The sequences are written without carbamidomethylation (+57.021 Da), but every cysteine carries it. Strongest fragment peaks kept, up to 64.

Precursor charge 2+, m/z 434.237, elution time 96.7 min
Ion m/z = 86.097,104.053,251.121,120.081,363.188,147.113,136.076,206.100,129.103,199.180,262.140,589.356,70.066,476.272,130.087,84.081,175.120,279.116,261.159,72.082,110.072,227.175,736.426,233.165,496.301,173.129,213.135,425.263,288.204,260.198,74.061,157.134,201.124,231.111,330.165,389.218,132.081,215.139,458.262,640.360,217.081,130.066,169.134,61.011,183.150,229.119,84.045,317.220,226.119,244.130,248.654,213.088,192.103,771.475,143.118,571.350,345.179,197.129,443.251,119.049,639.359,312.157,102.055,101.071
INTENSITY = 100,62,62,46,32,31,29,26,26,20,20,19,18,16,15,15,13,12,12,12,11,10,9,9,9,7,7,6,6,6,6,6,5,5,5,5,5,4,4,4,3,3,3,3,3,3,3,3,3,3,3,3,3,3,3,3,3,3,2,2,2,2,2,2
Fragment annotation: 74.061 is immonium T, 84.081 is immonium K-NH3, 86.097 is immonium L/I, 104.053 is immonium M, 120.081 is immonium F, 129.103 is y1-H2O, 130.087 is y1-NH3, 147.113 is y1, 197.129 is int LT-H2O, 199.180 is int LL-CO, 215.139 is int LT, 217.081 is int TD, 227.175 is int LL, 233.165 is int FL-CO, 244.130 is y2-H2O, 251.121 is a2, 261.159 is int FL, 262.140 is y2, 279.116 is b2, 312.157 is int LTD-H2O, 330.165 is int LTD, 345.179 is y3-H2O, 363.188 is y3, 443.251 is int LLTD, 458.262 is y4-H2O, 476.272 is y4, 571.350 is y5-H2O, 589.356 is y5, 736.426 is y6
Proposed sequence: MFLLTDK - 0.98
Modified residues: none
Theoretical neutral mass: 866.4572 Da
Intensity explained: 71%
Source protein: Probable prefoldin subunit 1 (pfd-1, Q17827)
Residues: 64-70
Residues the ladder does not order: none

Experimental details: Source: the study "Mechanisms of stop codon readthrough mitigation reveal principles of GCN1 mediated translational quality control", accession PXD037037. The study's record names Caenorhabditis elegans and Homo sapiens. Peptides were generated by digestion with trypsin. The measurements used Q Exactive HF as the mass spectrometer and HCD for fragmentation.